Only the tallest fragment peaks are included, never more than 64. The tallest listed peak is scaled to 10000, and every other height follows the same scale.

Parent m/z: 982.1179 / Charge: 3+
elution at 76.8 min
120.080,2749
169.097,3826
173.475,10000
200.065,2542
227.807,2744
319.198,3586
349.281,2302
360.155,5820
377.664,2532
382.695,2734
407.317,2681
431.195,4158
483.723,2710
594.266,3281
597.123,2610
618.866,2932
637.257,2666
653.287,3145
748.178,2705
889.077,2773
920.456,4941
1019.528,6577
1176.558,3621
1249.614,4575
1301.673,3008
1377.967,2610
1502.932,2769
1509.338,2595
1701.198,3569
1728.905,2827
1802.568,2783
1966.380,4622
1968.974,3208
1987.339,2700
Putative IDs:
1. [+27.9949]-SFPAYYTSHVQEEQTEVEETIEATK, probability 40%
2. something else, probability 60%
Observed mass: 2943.332 Da
Labelled peaks:
120.080,2749 imm(F)
169.097,3826 unknown
173.475,10000 unknown
200.065,2542 unknown
227.807,2744 unknown
319.198,3586 y3
349.281,2302 unknown
360.155,5820 b3
377.664,2532 unknown
382.695,2734 unknown
407.317,2681 unknown
431.195,4158 b4
483.723,2710 unknown
594.266,3281 unknown
597.123,2610 unknown
618.866,2932 unknown
637.257,2666 unknown
653.287,3145 unknown
748.178,2705 unknown
889.077,2773 unknown
920.456,4941 y8
1019.528,6577 y9
1176.558,3621 unknown
1249.614,4575 y11
1301.673,3008 unknown
1377.967,2610 unknown
1502.932,2769 unknown
1509.338,2595 unknown
1701.198,3569 unknown
1728.905,2827 unknown
1802.568,2783 unknown
1966.380,4622 unknown
1968.974,3208 unknown
1987.339,2700 unknown

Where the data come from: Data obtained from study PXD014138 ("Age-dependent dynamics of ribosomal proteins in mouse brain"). Source species: Mus musculus. Sample conditions: strain: CD-1 IGS. Cleavage enzyme: trypsin. The data come from Orbitrap Fusion.